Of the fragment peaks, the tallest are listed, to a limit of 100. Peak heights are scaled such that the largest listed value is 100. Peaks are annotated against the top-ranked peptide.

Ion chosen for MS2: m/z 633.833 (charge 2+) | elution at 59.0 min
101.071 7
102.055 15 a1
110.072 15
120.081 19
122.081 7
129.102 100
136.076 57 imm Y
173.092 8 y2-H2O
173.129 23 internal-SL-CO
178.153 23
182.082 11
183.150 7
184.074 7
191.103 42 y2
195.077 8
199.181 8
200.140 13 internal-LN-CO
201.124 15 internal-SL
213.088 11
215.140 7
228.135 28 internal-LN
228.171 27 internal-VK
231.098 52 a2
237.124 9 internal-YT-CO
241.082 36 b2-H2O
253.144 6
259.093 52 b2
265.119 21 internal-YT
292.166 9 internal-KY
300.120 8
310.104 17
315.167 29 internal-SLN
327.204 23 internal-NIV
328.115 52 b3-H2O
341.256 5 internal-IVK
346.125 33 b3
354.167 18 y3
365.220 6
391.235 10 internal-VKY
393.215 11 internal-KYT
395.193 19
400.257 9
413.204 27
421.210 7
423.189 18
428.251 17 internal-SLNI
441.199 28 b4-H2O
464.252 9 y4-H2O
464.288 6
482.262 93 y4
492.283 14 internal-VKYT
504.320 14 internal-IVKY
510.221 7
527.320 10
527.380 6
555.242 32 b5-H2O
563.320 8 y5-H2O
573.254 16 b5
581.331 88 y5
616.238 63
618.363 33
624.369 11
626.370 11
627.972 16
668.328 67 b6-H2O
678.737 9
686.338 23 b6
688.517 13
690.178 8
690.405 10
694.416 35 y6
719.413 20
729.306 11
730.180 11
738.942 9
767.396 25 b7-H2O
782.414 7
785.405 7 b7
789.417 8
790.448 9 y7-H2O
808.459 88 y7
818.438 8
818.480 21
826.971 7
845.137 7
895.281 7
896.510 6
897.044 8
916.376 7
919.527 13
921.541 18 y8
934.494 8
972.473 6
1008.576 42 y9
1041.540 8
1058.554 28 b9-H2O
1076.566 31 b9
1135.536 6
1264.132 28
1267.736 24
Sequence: EESLNIVKYTA 99%
Share of listed intensity explained: 62% | Cleavages seen: 8 of 10 | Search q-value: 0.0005 | Protein match: Vacuolar fusion protein CCZ1 homolog (CCZ1, P86791) | Protein positions: 214-224 | Organism: Homo sapiens | Residues the ladder does not order: T10-A11

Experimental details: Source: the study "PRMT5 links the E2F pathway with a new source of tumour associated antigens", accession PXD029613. Origin (species): Homo sapiens. Digestion enzyme: none used. Recorded on Orbitrap Fusion Lumos.